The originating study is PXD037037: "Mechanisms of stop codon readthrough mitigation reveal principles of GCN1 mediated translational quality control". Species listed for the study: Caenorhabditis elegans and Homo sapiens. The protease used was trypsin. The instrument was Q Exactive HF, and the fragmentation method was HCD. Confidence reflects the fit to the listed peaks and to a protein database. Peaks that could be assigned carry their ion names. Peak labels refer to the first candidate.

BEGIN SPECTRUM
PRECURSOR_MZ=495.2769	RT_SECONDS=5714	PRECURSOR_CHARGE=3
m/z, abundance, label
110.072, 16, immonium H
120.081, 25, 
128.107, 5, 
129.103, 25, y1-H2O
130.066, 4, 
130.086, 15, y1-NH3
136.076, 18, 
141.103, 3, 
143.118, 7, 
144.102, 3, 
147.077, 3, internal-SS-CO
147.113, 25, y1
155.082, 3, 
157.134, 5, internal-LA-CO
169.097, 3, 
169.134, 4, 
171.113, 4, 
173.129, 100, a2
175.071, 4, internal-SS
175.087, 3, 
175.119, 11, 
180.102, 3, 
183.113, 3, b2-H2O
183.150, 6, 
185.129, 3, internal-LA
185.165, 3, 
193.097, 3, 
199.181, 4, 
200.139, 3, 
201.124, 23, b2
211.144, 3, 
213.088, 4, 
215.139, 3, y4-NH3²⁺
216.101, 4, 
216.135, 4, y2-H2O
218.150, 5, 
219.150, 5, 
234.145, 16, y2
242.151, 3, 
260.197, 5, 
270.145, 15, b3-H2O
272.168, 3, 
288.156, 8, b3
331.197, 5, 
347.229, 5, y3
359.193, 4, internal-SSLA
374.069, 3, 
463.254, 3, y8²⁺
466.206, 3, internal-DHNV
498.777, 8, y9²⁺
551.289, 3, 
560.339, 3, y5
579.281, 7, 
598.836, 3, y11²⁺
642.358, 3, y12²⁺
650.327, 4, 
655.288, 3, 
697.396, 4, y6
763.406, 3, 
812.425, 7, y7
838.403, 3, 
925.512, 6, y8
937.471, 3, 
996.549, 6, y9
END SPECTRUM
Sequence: SLSSLALDHNVISK
Confidence: 0.99
Mods: none
Monoisotopic mass: 1482.8042 Da
Error: +3.1 ppm
Protein's organism: Caenorhabditis elegans
Order not fixed by the main ion series: S1-L2, S4-L5, N10-V11